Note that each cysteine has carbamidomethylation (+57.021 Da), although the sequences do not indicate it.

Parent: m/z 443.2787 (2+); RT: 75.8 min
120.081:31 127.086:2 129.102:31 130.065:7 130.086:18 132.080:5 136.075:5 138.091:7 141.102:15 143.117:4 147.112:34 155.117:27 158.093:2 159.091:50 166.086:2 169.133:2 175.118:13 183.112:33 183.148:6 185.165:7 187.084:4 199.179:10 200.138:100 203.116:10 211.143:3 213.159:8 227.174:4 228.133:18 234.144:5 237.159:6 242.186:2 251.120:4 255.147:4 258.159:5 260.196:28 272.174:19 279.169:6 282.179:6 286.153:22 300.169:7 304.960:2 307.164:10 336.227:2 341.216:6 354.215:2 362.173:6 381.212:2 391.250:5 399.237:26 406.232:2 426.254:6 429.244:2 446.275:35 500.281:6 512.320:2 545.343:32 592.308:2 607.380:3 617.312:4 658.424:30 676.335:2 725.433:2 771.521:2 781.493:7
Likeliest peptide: NLLVWIK
Reliability: firm
Elemental formula: C44H72N10O9
Precursor mass error: -6.2 ppm
Explained intensity: 64%
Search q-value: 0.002
Order not fixed by the main ion series: N1-L2
Ions assigned:
m/z 147.112: y1 +K
m/z 260.196: y2 +I
m/z 446.275: y3 +W
m/z 545.343: y4 +V
m/z 658.424: y5 +L
m/z 228.133: b2 +NL
m/z 341.216: b3 +L
m/z 129.102: y1-H2O
m/z 130.086: y1-NH3
m/z 242.186: y2-H2O
m/z 429.244: y3-NH3
m/z 200.138: a2
m/z 185.165: LV-CO internal
m/z 199.179: LL-CO internal
m/z 213.159: LV internal
m/z 227.174: LL internal
m/z 258.159: VW-CO internal
m/z 272.174: WI-CO internal
m/z 286.153: VW internal
m/z 300.169: WI internal
m/z 399.237: LVW internal
m/z 512.320: LLVW internal
m/z 159.091: imm W

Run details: Sample from Mus musculus. The sample: material: male germ cells; fraction: fraction 5. The proteins underwent trypsin digestion. Instrument and fragmentation method: Q Exactive HF, HCD.